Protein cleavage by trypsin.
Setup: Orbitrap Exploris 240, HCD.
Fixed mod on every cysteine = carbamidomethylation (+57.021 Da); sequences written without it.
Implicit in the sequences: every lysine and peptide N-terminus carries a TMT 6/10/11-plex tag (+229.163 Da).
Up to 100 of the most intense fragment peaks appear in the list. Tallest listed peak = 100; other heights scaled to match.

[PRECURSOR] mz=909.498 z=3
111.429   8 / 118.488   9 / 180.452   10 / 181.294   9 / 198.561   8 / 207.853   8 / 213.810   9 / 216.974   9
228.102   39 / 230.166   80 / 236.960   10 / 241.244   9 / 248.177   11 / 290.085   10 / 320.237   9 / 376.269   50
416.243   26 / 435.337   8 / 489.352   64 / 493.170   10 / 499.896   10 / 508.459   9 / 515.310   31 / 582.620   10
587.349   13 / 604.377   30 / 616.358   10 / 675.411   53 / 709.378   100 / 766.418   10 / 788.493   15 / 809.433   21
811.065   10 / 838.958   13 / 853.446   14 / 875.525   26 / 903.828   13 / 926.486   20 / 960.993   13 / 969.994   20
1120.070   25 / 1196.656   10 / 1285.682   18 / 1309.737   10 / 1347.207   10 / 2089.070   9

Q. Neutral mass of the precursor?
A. The value is 2725.472 Da, the product of (m/z − 1.00728) and 3.

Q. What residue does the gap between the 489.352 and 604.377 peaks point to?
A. A residue mass of 115.027, that of aspartate (D), matches the observed gap of 115.025.

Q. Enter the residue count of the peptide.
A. Number of residues: 18.

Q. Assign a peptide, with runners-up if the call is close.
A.
1) WVTAKEEDLSSFSIADLK (almost certain, 99%)

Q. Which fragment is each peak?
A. 709.378: b(8)++ | 230.166: whole tag | 489.352: y(2) | 675.411: y(4) | 376.269: y(1) | 515.310: b(2) | 604.377: y(3) | 416.243: b(1) | 875.525: y(6) | 809.433: b(10)++ | 926.486: b(12)++ | 969.994: b(13)++ | 788.493: y(5) | 960.993: b(13)-H2O++ | 903.828: prec-NH3+++ | 587.349: b(6)++ | 616.358: b(3) | 1196.656: y(9) | 1309.737: y(10)

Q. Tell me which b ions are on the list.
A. b1, b2, b3, b6, b8, b10, b12 and b13.

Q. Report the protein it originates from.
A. Leukotriene A-4 hydrolase (Lta4h, P24527), residues 476 to 493.

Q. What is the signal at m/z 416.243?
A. For m/z 416.243, the assignment is b(1): the first residue (W), charge 1+.